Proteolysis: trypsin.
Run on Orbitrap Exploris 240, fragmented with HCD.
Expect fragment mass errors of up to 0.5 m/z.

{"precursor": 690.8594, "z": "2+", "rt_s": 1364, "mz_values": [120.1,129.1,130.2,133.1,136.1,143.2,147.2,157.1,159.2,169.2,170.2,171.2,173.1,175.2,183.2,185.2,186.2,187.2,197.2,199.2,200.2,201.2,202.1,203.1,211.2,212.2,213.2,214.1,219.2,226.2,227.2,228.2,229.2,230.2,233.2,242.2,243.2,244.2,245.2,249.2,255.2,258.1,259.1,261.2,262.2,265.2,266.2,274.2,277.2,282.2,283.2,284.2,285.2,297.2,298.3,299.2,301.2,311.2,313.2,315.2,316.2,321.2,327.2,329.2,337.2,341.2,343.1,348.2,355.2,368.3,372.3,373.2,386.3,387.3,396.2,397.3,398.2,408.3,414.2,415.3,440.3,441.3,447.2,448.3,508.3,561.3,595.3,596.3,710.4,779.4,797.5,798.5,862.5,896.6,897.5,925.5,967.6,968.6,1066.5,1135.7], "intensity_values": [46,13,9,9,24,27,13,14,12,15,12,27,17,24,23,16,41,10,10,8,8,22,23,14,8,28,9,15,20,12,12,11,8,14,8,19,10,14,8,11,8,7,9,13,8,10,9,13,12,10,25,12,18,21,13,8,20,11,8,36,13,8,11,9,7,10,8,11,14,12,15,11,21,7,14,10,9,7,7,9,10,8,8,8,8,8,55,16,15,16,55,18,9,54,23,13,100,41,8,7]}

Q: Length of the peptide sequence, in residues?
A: The peptide has 13 residues.

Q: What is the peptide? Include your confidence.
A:
* LSNVAVSDSGLYR [0.99]

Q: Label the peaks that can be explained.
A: 967.6 = y9, 595.3 = y5, 797.5 = y7, 896.6 = y8, 968.6 = y9 13C, 315.2 = b3, 175.2 = y1, 136.1 = imm. Y, 897.5 = y8 13C, 183.2 = b2-H2O, 201.2 = b2, 386.3 = a4, 297.2 = b3-H2O, 798.5 = y7 13C, 173.1 = a2, 779.4 = y7-H2O, 596.3 = y5 13C, 710.4 = y6, 157.1 = y1-H2O, 396.2 = b4-H2O, 1066.5 = y10, 321.2 = y2-NH3, 508.3 = y4, 414.2 = b4

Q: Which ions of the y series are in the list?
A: y1, y4, y5, y6, y7, y8, y9 and y10.

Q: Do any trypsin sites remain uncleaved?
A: Zero.